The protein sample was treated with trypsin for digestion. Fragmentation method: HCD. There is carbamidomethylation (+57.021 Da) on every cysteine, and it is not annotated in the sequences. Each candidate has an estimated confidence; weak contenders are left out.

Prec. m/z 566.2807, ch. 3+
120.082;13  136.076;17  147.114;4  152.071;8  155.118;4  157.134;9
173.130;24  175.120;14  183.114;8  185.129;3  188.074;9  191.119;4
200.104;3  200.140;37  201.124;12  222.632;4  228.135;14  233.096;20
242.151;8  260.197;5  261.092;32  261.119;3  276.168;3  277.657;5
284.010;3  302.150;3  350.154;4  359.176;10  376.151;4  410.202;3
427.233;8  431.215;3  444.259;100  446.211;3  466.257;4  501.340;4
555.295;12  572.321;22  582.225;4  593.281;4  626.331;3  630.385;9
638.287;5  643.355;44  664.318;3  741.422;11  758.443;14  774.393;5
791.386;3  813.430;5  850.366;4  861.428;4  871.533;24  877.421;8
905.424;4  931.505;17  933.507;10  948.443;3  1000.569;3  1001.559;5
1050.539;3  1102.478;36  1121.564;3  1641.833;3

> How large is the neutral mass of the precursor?
1695.820 Da, the result of (m/z minus 1.00728) times 3.

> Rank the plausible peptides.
{"NLM[Oxidation]AFATASMAQPATR": "near certain"}

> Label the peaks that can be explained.
Imm-F	120.082
y1	175.120
internal AQ	200.104
a2	200.140
y4²⁺	222.632
b2	228.135
y2	276.168
y5-H2O²⁺	277.657
y4-NH3	427.233
y8²⁺	431.215
y4	444.259
b4	446.211
y5-NH3	555.295
y5	572.321
b5	593.281
y6-NH3	626.331
y6	643.355
b6	664.318
y7	774.393
y8	861.428
b9-H2O	905.424